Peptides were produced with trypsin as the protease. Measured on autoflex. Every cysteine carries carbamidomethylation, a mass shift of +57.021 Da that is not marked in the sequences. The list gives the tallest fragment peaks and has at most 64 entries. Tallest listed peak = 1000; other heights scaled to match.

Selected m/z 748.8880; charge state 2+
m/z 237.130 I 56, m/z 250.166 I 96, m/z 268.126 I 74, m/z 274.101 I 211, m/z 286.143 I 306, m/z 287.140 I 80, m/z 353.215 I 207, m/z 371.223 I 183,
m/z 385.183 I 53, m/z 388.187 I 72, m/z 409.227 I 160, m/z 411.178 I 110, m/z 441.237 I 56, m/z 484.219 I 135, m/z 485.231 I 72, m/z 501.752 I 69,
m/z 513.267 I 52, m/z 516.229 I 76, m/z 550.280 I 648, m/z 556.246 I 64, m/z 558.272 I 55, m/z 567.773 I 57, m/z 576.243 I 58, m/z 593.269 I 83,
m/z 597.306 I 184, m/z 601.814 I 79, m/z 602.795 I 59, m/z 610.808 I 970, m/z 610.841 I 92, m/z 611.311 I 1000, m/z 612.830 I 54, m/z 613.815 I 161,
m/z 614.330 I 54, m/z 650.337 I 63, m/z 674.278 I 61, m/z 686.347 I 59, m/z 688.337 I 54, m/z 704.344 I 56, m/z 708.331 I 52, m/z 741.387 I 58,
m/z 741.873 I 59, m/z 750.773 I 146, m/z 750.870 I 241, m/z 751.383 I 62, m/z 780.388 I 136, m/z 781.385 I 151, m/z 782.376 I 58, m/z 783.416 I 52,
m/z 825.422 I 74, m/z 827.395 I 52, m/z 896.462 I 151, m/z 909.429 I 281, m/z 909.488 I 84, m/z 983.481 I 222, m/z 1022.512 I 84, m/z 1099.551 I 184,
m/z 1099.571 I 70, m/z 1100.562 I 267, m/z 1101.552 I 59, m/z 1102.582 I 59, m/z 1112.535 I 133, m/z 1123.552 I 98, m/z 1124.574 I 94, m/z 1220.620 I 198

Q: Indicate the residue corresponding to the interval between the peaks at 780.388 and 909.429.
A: The gap comes to 129.041. The residue that fits is glutamate (E), residue mass 129.043.

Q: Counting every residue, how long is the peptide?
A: Length: 12 residues.

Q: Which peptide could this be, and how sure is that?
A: YLPTLEFSHPHR
Certainty: 0.99
Other contenders: none found

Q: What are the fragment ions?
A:
  409.23 y3
  780.39 y6
  909.43 y7
  1022.51 y8
  1123.55 y9
  1220.62 y10
  610.81 y10^2
  611.31 y10^2+i

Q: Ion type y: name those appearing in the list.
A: y3, y6, y7, y8, y9 and y10.

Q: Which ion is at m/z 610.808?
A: The signal at m/z 610.808 is annotated y10^2: the last 10 residues (PTLEFSHPHR), charge 2+.